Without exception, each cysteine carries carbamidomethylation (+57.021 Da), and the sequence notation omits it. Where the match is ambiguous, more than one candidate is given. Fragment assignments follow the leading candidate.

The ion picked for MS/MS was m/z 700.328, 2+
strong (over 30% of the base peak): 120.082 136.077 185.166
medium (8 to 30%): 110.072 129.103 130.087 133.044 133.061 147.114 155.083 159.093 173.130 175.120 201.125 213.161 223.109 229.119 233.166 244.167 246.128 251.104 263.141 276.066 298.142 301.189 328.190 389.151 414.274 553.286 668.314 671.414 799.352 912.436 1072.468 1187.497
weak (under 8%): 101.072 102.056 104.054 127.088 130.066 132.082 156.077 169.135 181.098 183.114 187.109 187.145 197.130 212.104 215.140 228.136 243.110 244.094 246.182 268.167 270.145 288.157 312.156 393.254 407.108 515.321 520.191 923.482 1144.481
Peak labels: 147.114 y(1) | 246.182 y(2) | 393.254 y(3) | 553.286 y(4) | 668.314 y(5) | 799.352 y(6) | 912.436 y(7) | 1072.468 y(8) | 1187.497 y(9) | 213.161 b(2) | 328.190 b(3) | 129.103 y(1)-H2O | 130.087 y(1)-NH3 | 185.166 a(2) | 389.151 int(IDC) | 407.108 int(MDC) | 520.191 int(DCLM) | 104.054 imm M | 120.082 imm F | 133.044 imm C(cam)
Peptide call: VIDCLMDCFVK, probability 0.99
Modifications: only the fixed ones; Elemental formula: C60H98N14O18S3; Theoretical neutral mass: 1398.6346 Da; Share of listed intensity explained: 46%; Backbone bonds with an ion: 9 of 10; Organism: Candida albicans; Order not fixed by the main ion series: V1-I2

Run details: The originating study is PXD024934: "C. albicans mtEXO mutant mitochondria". The sample comes from Candida albicans. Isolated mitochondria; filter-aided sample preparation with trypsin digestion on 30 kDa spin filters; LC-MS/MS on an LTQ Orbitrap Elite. Experimental condition: material: isolated mitochondria; extract: FASP trypsin digest. Digestion: trypsin. The peptide ions were fragmented by HCD; the mass spectrometer was LTQ Orbitrap Elite.